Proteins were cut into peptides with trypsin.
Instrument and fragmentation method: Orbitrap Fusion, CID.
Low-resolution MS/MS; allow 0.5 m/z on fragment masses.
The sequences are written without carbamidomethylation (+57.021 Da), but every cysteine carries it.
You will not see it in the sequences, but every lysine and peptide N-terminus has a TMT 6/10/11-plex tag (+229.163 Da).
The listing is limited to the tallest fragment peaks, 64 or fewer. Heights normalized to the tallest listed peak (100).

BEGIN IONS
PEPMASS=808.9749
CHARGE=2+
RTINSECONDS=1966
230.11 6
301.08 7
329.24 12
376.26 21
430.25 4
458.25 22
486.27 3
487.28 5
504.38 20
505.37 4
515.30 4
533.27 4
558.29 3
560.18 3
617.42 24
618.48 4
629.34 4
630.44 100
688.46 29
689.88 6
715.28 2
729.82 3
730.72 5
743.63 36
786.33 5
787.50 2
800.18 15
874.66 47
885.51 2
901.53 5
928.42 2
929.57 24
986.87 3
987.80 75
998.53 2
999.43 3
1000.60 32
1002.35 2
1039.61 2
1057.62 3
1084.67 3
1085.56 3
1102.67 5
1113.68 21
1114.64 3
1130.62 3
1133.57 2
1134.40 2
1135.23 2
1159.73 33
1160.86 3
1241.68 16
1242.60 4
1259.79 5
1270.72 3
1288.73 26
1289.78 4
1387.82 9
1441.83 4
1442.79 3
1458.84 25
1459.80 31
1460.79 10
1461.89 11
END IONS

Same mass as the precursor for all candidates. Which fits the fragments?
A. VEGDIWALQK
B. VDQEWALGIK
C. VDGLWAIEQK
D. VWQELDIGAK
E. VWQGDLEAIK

Answer: A, VEGDIWALQK.

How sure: confident
Peak assignments: [(630.44, "b4"), (987.80, "y6"), (874.66, "y5"), (743.63, "b5"), (1159.73, "y8"), (1000.60, "b7"), (688.46, "y4"), (1288.73, "y9"), (617.42, "y3"), (929.57, "b6"), (458.25, "b2"), (376.26, "y1"), (1113.68, "b8"), (504.38, "y2"), (1241.68, "b9"), (800.18, "prec-H2O++"), (329.24, "b1"), (1102.67, "y7"), (901.53, "a6"), (1289.78, "y9 isotope"), (618.48, "y3 isotope"), (1242.60, "b9 isotope"), (515.30, "b3"), (430.25, "a2"), (505.37, "y2 isotope"), (1270.72, "y9-H2O"), (1084.67, "y7-H2O"), (1114.64, "b8 isotope"), (1160.86, "y8 isotope")]